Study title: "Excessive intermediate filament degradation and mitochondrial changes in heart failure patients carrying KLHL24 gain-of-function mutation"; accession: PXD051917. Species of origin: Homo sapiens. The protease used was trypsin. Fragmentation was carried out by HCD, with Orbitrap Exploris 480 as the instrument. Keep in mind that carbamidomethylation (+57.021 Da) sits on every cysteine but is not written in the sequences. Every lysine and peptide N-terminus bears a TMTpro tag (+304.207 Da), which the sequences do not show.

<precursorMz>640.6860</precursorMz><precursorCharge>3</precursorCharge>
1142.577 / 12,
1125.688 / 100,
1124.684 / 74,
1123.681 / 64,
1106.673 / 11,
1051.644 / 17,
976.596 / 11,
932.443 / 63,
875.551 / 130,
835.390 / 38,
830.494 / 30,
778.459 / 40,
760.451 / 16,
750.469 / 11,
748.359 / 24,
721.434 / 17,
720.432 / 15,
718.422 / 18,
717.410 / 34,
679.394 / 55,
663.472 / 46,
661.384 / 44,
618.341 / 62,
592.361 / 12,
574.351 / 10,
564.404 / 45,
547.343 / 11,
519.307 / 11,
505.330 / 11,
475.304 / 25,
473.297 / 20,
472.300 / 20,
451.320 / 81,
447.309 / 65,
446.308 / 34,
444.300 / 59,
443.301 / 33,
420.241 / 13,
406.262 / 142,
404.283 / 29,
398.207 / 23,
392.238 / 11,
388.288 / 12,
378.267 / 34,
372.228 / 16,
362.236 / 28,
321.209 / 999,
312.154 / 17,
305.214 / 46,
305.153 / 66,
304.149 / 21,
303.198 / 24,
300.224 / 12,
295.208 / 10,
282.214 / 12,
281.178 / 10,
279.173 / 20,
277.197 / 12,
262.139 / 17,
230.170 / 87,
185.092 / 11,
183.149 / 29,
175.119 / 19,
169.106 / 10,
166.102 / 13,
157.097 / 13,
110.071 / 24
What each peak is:
175.12: y1+
305.21: tag ion
404.28: b1+
505.33: b2+
574.35: b3-H2O+
592.36: b3+
661.38: b4-H2O+
679.39: b4+
748.36: y8+
750.47: a5+
760.45: b5-H2O+
778.46: b5+
835.39: y9+
932.44: y10+
1142.58: y12+
Best candidate: VTSSVPLPSGSTSSPGR
ID confidence: 90%
PTMs: only the fixed ones; Elemental formula: C75[13C]7H139N21[15N]2O29; Monoisotopic mass: 1919.0285 Da; Share of listed intensity explained: 14%; Cleavages seen: 9 of 16; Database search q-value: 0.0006; Precursor neutral mass: 1919.036 Da; Order not shown by the fragments: P6-L7, G10-G16